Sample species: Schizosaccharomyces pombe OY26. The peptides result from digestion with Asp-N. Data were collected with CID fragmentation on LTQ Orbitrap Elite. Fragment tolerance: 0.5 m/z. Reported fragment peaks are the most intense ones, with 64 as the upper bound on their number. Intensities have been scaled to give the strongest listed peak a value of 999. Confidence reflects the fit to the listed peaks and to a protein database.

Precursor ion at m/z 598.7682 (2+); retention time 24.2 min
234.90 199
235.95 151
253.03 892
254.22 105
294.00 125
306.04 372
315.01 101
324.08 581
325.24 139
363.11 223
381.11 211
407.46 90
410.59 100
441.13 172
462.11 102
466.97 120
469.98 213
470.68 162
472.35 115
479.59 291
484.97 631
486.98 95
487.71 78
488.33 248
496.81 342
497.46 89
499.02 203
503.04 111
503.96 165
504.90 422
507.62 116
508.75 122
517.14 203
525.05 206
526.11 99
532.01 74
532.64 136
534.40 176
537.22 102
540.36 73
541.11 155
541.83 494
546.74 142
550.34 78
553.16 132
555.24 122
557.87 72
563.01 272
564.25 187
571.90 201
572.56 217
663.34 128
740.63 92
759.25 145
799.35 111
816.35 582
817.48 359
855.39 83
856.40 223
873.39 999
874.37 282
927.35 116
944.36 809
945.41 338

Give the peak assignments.
253.03 (b2) | 306.04 (b3-H2O) | 324.08 (b3) | 363.11 (b4-H2O) | 381.11 (b4) | 487.71 (b10-H2O²⁺) | 496.81 (b10²⁺) | 517.14 (b6-H2O or y5-NH3) | 663.34 (b7) | 759.25 (b8-H2O) | 799.35 (y8-NH3) | 816.35 (y8) | 817.48 (y8 M+1) | 855.39 (y9-H2O) | 873.39 (y9) | 874.37 (y9 M+1) | 927.35 (y10-NH3) | 944.36 (y10) | 945.41 (y10 M+1)

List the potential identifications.
DHAGPGKNSQGE (firm, 99%)

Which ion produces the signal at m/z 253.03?
m/z 253.03 represents b2, namely the first 2 residues (DH), charge 1+.

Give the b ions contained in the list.
b2, b3, b4, b7 and b10.

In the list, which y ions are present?
y8, y9 and y10.

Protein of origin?
Sulfate adenylyltransferase (sua1, P78937), residues 289 to 300.